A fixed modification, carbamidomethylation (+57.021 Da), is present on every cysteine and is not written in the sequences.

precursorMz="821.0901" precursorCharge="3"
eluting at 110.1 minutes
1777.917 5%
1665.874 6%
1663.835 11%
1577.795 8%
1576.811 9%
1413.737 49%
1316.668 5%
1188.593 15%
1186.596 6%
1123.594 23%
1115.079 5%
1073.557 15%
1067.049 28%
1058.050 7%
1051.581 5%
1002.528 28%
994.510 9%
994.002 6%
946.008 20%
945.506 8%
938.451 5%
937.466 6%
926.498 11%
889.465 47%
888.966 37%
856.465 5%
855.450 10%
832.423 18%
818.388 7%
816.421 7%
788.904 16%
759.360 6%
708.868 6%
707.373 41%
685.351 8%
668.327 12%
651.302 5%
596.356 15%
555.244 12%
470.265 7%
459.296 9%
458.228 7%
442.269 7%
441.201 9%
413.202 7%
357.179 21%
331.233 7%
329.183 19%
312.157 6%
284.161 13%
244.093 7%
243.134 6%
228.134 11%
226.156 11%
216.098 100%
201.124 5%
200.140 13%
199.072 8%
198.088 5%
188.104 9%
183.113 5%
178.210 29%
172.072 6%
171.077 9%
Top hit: unidentified
Neutral mass: 2460.248 Da

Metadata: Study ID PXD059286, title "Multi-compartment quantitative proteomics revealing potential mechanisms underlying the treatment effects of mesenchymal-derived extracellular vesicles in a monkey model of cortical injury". Sample source (organism): Macaca mulatta. Recorded for this sample: material: depleted plasma; health: cortical injury of primary motor cortex; time: 14 days after injury (before second infusion). Protein cleavage by trypsin. Instrument = Orbitrap Fusion Lumos; fragmentation = HCD.